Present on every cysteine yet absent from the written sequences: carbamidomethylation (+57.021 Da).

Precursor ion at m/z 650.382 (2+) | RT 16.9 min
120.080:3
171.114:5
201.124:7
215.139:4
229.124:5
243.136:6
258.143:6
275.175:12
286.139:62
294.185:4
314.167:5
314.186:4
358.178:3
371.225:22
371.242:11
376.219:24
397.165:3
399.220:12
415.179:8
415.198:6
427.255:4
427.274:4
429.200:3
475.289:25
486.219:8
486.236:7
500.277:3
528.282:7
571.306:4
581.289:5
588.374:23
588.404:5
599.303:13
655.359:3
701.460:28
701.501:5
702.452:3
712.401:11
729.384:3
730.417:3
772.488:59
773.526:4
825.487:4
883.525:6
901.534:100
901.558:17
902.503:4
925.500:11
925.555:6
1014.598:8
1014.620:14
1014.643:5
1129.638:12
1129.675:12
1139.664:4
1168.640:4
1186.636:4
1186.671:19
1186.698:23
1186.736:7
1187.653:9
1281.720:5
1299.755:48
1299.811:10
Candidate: IGDIEALLVTGAK, probability 99%
Elemental formula: C58H102N14O19 | Intensity explained: 67% | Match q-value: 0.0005 | Protein's organism: Strongyloides stercoralis | Residues the ladder does not order: G11-K13
Identified fragments: [(275.18, "y3"), (376.22, "y4"), (475.29, "y5"), (588.37, "y6"), (701.46, "y7"), (772.49, "y8"), (901.53, "y9"), (1014.62, "y10"), (1129.64, "y11"), (1186.67, "y12"), (171.11, "b2"), (286.14, "b3"), (399.22, "b4"), (599.30, "b6"), (712.40, "b7"), (825.49, "b8"), (201.12, "y2-NH3"), (883.53, "y9-H2O"), (1168.64, "y12-H2O"), (581.29, "b6-H2O"), (258.14, "a3"), (571.31, "a6"), (1299.76, "p"), (215.14, "int IE-CO"), (243.14, "int IE"), (427.26, "int IEAL"), (429.20, "int DIEA")]

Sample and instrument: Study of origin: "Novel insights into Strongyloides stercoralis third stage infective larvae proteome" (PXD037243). Species: Strongyloides stercoralis. Conditions of this sample: material: infective third-stage larvae (iL3); time: 3 days agar plate culture; extract: RapiGest SF in TEAB lysate, tryptic digest. The protein sample was treated with trypsin for digestion. Instrument | TripleTOF 5600.